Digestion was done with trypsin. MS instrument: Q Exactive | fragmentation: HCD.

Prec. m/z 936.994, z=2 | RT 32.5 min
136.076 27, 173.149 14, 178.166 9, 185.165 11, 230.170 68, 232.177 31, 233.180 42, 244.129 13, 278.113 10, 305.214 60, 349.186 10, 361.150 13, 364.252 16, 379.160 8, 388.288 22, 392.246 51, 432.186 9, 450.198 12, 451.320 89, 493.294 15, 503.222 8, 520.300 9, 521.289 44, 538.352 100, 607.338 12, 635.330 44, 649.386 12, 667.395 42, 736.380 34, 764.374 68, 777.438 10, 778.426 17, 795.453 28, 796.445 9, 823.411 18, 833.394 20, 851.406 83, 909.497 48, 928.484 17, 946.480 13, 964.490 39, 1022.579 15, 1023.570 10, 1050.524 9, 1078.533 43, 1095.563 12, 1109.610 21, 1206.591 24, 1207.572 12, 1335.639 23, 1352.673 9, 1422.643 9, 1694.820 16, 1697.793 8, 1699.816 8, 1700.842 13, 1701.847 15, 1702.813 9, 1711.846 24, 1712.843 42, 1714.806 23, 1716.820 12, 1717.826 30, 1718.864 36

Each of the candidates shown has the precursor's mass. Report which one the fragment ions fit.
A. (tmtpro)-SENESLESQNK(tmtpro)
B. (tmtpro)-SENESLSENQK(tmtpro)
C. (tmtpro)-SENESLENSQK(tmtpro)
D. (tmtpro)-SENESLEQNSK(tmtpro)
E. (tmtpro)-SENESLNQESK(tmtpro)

Candidate E.

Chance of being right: 99%
Ion assignments: 305.214 -> intact tag; 364.252 -> a1; 392.246 -> b1; 451.320 -> y1; 493.294 -> a2; 521.289 -> b2; 538.352 -> y2; 607.338 -> a3; 635.330 -> b3; 649.386 -> y3-H2O; 667.395 -> y3; 736.380 -> a4; 764.374 -> b4; 777.438 -> y4-H2O; 778.426 -> y4-NH3; 795.453 -> y4; 823.411 -> a5; 833.394 -> b5-H2O; 851.406 -> b5; 909.497 -> y5; 928.484 -> precursor-NH3 2+; 946.480 -> b6-H2O; 964.490 -> b6; 1022.579 -> y6; 1078.533 -> b7; 1109.610 -> y7; 1206.591 -> b8; 1335.639 -> b9